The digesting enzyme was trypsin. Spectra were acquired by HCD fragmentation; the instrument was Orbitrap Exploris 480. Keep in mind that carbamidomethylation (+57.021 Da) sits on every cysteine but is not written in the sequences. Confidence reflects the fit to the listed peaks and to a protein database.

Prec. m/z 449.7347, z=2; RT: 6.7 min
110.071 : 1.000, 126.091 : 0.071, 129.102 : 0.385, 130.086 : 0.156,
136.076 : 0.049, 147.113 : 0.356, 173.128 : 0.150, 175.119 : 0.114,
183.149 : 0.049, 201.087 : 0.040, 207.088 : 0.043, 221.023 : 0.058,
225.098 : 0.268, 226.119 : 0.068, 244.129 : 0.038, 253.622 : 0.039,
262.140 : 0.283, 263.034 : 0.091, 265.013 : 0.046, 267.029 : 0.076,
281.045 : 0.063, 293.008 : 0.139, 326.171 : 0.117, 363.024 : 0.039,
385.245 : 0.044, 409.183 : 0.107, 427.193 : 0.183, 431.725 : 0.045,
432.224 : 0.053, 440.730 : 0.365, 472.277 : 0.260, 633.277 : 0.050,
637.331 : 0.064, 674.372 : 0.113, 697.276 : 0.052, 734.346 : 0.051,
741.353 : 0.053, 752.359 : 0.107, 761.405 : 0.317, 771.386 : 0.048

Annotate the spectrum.
147.113,y1
262.140,y2
472.277,y4
674.372,y6
761.405,y7
225.098,b2
427.193,b4
637.331,b6
752.359,b7
129.102,y1-18
130.086,y1-17
244.129,y2-18
207.088,b2-18
409.183,b4-18
253.622,b5-18^2
734.346,b7-18
440.730,prec-18^2
326.171,int PLD
110.071,imm. H

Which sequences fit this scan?
HSTTPLDK 0.99

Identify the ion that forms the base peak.
It is imm. H at m/z 110.071: the immonium ion of histidine.